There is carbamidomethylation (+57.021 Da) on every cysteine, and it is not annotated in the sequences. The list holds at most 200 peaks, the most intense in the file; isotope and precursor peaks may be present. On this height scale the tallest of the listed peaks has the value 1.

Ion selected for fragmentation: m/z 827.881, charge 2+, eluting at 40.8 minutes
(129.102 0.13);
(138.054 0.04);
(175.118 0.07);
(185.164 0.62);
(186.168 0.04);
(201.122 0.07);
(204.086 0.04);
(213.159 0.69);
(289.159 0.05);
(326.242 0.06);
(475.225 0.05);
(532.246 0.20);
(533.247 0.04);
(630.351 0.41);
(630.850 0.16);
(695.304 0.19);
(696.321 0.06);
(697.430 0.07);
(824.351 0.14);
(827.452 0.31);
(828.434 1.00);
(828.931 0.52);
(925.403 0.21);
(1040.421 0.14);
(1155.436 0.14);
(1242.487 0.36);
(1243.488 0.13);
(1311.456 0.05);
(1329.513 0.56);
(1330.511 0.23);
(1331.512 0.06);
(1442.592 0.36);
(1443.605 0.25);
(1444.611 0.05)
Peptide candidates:
1) VILSSDDTEYGGENR - 99%
Mods: none; Calculated mass: 1653.7482 Da; Cleavages seen: 12 of 14; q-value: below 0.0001; Protein's organism: Nasonia vitripennis; Precursor neutral mass: 1653.747 Da
Identified fragments:
m/z 175.12: y1
m/z 289.16: y2
m/z 475.23: y4
m/z 532.25: y5
m/z 695.30: y6
m/z 824.35: y7
m/z 925.40: y8
m/z 1040.42: y9
m/z 1155.44: y10
m/z 1242.49: y11
m/z 1329.51: y12
m/z 1442.59: y13
m/z 213.16: b2
m/z 326.24: b3
m/z 185.16: a2
m/z 201.12: int. LS
m/z 186.17: a2+i
m/z 533.25: y5+i
m/z 1243.49: y11+i
m/z 1330.51: y12+i
m/z 1331.51: y12+2i
m/z 1443.61: y13+i
m/z 1444.61: y13+2i

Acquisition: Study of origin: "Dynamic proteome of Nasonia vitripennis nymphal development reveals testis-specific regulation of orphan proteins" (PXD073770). organism=Nasonia vitripennis. Peptides were generated by digestion with trypsin. Instrument of acquisition: Q Exactive HF.